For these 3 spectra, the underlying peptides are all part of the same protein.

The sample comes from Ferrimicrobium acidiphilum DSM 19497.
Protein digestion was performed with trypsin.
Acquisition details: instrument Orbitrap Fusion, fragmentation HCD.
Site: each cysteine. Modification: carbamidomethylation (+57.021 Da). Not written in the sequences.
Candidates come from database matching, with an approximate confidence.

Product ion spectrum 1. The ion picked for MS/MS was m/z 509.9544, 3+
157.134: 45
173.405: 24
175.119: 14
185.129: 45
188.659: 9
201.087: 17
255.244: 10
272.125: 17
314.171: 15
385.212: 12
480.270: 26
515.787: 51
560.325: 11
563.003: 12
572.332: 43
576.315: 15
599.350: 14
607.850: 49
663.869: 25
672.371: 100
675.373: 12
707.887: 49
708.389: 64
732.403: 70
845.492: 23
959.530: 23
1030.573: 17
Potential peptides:
1) LAQ(deam)ALANLGVTKGDR [99%]
Peak annotations:
ion	m/z
a2	157.134
y1	175.119
b2	185.129
internal AQ(deam)	201.087
internal AQ(deam)A	272.125
b3	314.171
b4	385.212
y9++	480.270
y10++	515.787
y11++	572.332
y5	576.315
y12++	607.850
y13++	672.371
y6	675.373
y14++	707.887
y14++ isotope	708.389
y7	732.403
y8	845.492
y9	959.530
y10	1030.573

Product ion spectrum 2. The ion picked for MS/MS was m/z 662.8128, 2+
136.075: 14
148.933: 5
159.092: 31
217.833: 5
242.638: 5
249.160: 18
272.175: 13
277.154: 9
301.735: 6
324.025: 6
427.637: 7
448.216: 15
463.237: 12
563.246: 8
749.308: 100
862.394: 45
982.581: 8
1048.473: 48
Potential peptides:
1) LYWIGEDGSER [99%]
Peak annotations:
ion	m/z
Imm-Y	136.075
Imm-W	159.092
a2	249.160
b2	277.154
y4	448.216
b3	463.237
y5	563.246
y7	749.308
y8	862.394
y9	1048.473

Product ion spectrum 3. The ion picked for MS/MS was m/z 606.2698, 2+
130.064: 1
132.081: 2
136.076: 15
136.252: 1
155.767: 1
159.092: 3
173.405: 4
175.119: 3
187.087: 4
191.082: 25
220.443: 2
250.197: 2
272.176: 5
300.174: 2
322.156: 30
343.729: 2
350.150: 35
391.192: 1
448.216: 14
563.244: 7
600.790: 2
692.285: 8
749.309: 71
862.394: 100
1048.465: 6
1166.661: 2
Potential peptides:
1) YWIGEDGSER [99%]
Peak annotations:
ion	m/z
Imm-Y	136.076
Imm-W	159.092
y1	175.119
internal WI-CO	272.176
internal WI	300.174
a2	322.156
b2	350.150
y3	391.192
y4	448.216
y5	563.244
y6	692.285
y7	749.309
y8	862.394
y9	1048.465

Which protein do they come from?
acetate--CoA ligase (acsA1, A0A0D8FU52).

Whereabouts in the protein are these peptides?
LYWIGEDGSER (109-119), YWIGEDGSER (110-119), LAQALANLGVTKGDR (133-147).

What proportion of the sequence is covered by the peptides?
26 out of 655 residues (4%).